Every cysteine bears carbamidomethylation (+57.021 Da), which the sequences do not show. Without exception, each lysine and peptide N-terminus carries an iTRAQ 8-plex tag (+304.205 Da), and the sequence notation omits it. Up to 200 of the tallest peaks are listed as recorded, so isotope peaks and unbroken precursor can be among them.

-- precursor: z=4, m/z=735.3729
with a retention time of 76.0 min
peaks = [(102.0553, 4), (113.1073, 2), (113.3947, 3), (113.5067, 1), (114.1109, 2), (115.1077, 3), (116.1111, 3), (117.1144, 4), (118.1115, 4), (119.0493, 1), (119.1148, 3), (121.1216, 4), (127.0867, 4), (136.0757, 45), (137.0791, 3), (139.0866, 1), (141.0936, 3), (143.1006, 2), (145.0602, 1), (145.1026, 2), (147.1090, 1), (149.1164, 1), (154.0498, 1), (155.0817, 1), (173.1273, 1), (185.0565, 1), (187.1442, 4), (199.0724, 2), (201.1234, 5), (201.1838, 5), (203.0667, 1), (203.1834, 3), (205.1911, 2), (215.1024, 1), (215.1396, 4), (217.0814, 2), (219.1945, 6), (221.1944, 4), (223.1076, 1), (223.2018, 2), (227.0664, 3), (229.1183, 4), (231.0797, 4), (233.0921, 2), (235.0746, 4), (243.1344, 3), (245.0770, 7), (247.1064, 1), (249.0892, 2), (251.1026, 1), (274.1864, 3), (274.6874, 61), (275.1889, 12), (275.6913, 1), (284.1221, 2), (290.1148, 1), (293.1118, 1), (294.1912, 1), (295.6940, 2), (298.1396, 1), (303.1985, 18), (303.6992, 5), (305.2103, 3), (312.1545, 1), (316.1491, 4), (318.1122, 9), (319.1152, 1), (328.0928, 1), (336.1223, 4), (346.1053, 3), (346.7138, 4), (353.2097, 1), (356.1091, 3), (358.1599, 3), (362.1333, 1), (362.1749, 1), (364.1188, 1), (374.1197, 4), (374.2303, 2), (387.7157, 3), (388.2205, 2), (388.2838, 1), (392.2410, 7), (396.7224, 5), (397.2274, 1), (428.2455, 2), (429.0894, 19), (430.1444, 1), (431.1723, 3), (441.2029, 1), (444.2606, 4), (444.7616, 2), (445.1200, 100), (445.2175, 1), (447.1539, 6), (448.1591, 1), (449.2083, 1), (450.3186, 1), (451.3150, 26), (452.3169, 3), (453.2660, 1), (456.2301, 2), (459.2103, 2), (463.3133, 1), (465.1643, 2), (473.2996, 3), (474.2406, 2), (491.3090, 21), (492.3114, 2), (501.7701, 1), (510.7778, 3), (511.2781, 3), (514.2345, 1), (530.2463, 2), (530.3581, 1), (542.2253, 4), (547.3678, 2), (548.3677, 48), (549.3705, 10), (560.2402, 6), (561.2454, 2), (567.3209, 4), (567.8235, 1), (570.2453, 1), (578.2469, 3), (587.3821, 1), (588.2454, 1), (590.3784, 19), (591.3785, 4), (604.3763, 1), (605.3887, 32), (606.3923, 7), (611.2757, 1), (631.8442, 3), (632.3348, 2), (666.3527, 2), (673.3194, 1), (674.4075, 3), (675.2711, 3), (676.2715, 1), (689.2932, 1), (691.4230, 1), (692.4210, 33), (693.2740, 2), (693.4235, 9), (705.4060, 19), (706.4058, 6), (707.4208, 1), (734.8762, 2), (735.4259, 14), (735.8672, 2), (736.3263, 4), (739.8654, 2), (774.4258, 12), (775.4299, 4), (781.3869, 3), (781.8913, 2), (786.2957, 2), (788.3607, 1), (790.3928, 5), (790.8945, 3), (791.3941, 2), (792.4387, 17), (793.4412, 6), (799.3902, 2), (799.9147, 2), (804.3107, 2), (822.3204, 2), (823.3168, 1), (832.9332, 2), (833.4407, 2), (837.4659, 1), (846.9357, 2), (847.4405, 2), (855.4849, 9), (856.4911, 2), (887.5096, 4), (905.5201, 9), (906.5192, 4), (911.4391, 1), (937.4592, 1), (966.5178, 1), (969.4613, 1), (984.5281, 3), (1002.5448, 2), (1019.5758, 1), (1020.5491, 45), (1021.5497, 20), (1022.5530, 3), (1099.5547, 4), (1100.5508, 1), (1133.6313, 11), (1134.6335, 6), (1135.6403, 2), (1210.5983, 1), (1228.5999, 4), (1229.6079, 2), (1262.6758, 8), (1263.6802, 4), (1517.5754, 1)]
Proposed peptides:
1. SVVDSLDIESM(+15.99)TIEDEYSGPK [99%]
PTMs: oxidation on M11 | Formula: C112[13C]14H204N28[15N]2O47S | Explained intensity: 69% | Bonds covered: 17 of 20 | Order taken from the database: S10-I13
Fragment ions: y1+ 451.3150, y2+ 548.3677, y2++ 274.6874, y3+ 605.3887, y3++ 303.1985, y4+ 692.4210, y4++ 346.7138, y5+ 855.4849, y5++ 428.2455, y6+ 984.5281, y7+ 1099.5547, y8+ 1228.5999, b1+ 392.2410, b2+ 491.3090, b3+ 590.3784, b4+ 705.4060, b5+ 792.4387, b6+ 905.5201, b7+ 1020.5491, b8+ 1133.6313, b9+ 1262.6758, y2-H2O+ 530.3581, y3-H2O+ 587.3821, y4-H2O+ 674.4075, y5-H2O+ 837.4659, y6-H2O+ 966.5178, b2-H2O+ 473.2996, b5-H2O+ 774.4258, b6-H2O+ 887.5096, b7-H2O+ 1002.5448, a2+ 463.3133, GP-CO internal 127.0867, SG internal 145.0602, GP internal 155.0817, SL-CO internal 173.1273, DS-H2O internal 185.0565, TI-CO internal 187.1442, ES-H2O internal 199.0724, SL internal 201.1234, DS internal 203.0667, VD internal 215.1024, TI internal 215.1396, ES internal 217.0814, YS-CO internal 223.1076, ED-H2O internal 227.0664, LD internal 229.1183, M(+15.99)T-H2O internal 231.0797, YS-H2O internal 233.0921, SM(+15.99) internal 235.0746, IE internal 243.1344, ED internal 245.0770, M(+15.99)T internal 249.0892, YS internal 251.1026, EY internal 293.1118, DSL-H2O internal 298.1396, DSL internal 316.1491, SM(+15.99)T-H2O internal 318.1122, SM(+15.99)T internal 336.1223, ESM(+15.99)-H2O internal 346.1053, EDE-H2O internal 356.1091, DIE internal 358.1599, M(+15.99)TI internal 362.1749, ESM(+15.99) internal 364.1188, EDE internal 374.1197, DSLD internal 431.1723, SM(+15.99)TI internal 449.2083, TIED internal 459.2103, ESM(+15.99)T internal 465.1643, immonium E 102.0553, immonium Y 136.0757, intact tag 305.2103, tag reporter 113.1073, tag reporter 114.1109, tag reporter 115.1077, tag reporter 116.1111, tag reporter 117.1144, tag reporter 118.1115, tag reporter 119.1148, tag reporter 121.1216, immonium Y isotope 137.0791, y2++ isotope 275.1889, y2++ 2nd isotope 275.6913, y3++ isotope 303.6992, SM(+15.99)T-H2O internal isotope 319.1152, y1+ isotope 452.3169, b2+ isotope 492.3114, y2+ isotope 549.3705, b3+ isotope 591.3785, y3+ isotope 606.3923, y4+ isotope 693.4235, b4+ isotope 706.4058, b4+ 2nd isotope 707.4208, b5-H2O+ isotope 775.4299, b5+ isotope 793.4412, y5+ isotope 856.4911, b6+ isotope 906.5192, b7+ isotope 1021.5497, b7+ 2nd isotope 1022.5530, y7+ isotope 1100.5508, b8+ isotope 1134.6335, b8+ 2nd isotope 1135.6403, y8+ isotope 1229.6079, b9+ isotope 1263.6802

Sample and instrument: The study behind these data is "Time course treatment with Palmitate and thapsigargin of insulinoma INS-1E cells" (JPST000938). In terms of species, the sample is from Rattus rattus. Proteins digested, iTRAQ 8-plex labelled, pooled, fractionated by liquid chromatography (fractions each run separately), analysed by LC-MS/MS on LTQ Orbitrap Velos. Sample details: material: INS-1E insulinoma cells; strain: INS-1E. Proteolysis was carried out with trypsin. The spectra come from LTQ Orbitrap Velos, and fragmentation was by HCD.